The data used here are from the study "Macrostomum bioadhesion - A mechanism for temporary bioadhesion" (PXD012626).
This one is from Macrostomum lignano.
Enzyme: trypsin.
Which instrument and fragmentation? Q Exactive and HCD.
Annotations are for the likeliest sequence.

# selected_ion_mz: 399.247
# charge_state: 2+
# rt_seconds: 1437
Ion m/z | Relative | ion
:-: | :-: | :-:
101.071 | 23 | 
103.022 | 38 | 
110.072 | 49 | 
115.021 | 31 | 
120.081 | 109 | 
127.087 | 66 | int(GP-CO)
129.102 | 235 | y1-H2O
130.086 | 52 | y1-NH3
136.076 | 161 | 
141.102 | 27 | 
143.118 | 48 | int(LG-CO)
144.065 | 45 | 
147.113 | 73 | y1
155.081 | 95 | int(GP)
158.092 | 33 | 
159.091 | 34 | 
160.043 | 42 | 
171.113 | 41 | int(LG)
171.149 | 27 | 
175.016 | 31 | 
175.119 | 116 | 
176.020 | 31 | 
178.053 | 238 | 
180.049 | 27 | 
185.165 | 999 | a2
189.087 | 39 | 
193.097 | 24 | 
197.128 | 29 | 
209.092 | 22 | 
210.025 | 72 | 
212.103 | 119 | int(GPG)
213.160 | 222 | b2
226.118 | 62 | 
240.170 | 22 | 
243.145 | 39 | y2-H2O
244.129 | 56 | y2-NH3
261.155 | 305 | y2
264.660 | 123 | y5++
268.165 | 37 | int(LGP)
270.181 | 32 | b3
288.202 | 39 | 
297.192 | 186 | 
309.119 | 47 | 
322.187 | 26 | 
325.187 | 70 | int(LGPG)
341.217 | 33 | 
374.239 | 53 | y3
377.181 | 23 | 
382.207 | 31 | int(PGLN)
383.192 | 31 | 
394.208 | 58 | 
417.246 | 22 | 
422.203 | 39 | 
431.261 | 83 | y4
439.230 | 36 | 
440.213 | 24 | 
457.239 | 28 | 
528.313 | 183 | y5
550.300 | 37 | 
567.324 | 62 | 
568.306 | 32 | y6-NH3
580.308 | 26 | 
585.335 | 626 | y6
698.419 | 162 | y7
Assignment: VLGPGLNK, 0.99
Molecular formula: C36H64N10O10 | Calculated monoisotopic mass: 796.4807 Da | Bond coverage: 7 of 7 | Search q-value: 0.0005 | Order taken from the database: none